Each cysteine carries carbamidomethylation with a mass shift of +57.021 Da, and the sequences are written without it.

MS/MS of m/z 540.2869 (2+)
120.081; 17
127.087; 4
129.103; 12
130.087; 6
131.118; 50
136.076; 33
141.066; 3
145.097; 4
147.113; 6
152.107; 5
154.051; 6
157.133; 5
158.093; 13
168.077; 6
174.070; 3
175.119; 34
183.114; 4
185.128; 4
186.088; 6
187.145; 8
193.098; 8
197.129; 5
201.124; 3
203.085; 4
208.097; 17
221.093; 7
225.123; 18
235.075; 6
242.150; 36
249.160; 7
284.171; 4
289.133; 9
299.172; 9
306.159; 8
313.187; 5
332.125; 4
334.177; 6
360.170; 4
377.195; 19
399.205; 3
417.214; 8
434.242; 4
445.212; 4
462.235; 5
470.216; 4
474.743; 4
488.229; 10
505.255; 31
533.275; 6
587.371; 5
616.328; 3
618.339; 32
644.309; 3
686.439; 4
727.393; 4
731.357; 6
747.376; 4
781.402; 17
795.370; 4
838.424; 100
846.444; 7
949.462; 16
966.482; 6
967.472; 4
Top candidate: LQGYIQAMR (prob. 0.99)
PTMs: none; Monoisotopic mass: 1078.5593 Da; Mass error: -0.1 ppm; Share of listed intensity explained: 63%; Bond coverage: 8 of 8; Source protein: LacI-family transcriptional regulator (cytR, B4F174); Observed mass: 1078.559 Da
Fragment annotation:
136.08 → imm Y
158.09 → y1-NH3
175.12 → y1
186.09 → internal QG
193.10 → internal GY-CO
203.09 → internal AM
221.09 → internal GY
225.12 → b2-NH3
242.15 → b2
289.13 → y2-NH3
299.17 → b3
306.16 → y2
313.19 → internal IQA
334.18 → internal GYI
360.17 → y3-NH3
377.20 → y3
434.24 → a4
445.21 → b4-NH3
462.24 → b4
488.23 → y4-NH3
505.26 → y4
618.34 → y5
781.40 → y6
838.42 → y7
949.46 → y8-NH3
966.48 → y8

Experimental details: The study's record names Candida albicans and Proteus mirabilis HI4320. Digestion was done with trypsin. The mass spectrometer used for acquisition was Q Exactive HF.